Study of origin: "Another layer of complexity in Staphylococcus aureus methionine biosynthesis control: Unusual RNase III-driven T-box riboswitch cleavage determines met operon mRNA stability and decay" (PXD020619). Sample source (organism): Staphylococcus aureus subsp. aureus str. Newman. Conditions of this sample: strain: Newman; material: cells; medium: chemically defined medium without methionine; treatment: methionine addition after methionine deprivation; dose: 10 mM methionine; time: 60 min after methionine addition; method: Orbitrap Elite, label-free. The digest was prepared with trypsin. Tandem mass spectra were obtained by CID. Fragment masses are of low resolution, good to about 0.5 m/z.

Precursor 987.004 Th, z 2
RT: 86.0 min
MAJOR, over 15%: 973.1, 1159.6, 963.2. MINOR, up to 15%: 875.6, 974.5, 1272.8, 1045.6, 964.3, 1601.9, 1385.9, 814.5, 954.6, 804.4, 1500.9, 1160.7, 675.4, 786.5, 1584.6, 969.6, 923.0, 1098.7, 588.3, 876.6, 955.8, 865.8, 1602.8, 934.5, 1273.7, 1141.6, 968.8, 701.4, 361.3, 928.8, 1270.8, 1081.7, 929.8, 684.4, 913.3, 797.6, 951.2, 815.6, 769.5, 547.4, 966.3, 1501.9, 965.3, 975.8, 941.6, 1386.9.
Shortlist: unknown